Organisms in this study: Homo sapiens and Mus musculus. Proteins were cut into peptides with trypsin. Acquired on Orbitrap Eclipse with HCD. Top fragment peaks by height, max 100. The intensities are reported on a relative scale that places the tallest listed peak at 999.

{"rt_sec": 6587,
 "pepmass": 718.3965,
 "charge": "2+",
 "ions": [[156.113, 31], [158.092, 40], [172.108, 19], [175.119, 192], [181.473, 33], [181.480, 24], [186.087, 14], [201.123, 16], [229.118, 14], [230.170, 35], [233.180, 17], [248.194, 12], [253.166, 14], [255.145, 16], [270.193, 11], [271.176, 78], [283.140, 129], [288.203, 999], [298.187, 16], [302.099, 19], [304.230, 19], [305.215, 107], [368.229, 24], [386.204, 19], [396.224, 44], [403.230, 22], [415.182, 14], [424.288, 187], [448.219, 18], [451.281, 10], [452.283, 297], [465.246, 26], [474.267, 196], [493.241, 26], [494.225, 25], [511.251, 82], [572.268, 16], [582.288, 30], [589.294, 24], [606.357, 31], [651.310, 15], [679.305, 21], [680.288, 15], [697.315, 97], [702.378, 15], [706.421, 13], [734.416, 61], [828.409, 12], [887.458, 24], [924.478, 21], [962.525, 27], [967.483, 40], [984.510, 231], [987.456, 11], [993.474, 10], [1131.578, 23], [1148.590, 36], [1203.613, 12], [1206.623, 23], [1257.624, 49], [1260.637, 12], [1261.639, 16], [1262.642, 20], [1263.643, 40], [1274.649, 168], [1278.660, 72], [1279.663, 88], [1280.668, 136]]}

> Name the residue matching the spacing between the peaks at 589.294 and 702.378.
The gap amounts to 113.084; the matching residue is leucine or isoleucine (L/I) at residue mass 113.084.

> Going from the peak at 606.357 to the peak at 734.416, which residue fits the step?
The gap is 128.059, which matches glutamine (Q), residue mass 128.059.

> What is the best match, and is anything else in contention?
(tmtpro)-FPGQLN(deam)ADLR
Estimated confidence: 99%

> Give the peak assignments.
y(1)-NH3 158.092
y(1) 175.119
int GQ 186.087
int LN(deam)-CO 201.123
int LN(deam) 229.118
y(2)-H2O 270.193
y(2)-NH3 271.176
int PGQ 283.140
y(2) 288.203
int N(deam)AD 302.099
tag ion 305.215
y(3)-NH3 386.204
int PGQL 396.224
y(3) 403.230
int LN(deam)AD 415.182
a(1) 424.288
b(1) 452.283
y(4) 474.267
int PGQLN(deam) 511.251
y(5)-NH3 572.268
int PGQLN(deam)A 582.288
y(5) 589.294
b(3) 606.357
y(6) 702.378
a(4) 706.421
b(4) 734.416
y(8) 887.458
b(6) 962.525
y(9)-NH3 967.483
y(9) 984.510
b(8) 1148.590

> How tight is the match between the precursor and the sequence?
The expected m/z is 718.3969, making the error -0.5 ppm.